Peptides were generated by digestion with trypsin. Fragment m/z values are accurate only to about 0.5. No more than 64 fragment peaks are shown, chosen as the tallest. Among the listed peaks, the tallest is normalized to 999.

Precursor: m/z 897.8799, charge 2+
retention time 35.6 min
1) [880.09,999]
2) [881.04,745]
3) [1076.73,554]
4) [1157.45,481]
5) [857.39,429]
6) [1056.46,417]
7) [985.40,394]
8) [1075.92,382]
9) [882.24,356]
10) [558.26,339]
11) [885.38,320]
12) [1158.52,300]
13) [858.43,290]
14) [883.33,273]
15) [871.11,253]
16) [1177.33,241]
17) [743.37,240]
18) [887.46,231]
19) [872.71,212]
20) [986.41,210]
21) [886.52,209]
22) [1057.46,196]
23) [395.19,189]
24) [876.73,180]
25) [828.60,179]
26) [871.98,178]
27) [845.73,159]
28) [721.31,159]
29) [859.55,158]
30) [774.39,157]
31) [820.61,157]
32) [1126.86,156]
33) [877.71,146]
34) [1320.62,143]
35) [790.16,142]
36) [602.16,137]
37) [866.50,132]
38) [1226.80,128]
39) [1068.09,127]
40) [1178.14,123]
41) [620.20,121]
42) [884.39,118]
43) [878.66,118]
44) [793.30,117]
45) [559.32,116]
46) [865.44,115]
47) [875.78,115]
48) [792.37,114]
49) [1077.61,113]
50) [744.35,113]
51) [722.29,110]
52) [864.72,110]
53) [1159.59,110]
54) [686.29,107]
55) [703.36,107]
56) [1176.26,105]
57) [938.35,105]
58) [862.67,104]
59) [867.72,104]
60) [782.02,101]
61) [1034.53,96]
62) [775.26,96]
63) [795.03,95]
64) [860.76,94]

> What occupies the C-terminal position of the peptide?
Arginine, R.

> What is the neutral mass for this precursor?
The calculation (m/z − 1.00728) × 2 returns 1793.745 Da.

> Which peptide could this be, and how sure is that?
ESNGSYTAQNGQYYGR - 90%

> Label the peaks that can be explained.
395.19 y3, 558.26 y4, 686.29 y5, 743.37 y6, 857.39 y7, 985.40 y8, 1056.46 y9, 1157.45 y10, 1320.62 y11, 938.35 b9, 620.20 b6-H2O, 721.31 b7-H2O, 792.37 b8-H2O, 793.30 b8-NH3, 559.32 y4 isotope, 744.35 y6 isotope, 858.43 y7 isotope, 986.41 y8 isotope, 1057.46 y9 isotope, 1158.52 y10 isotope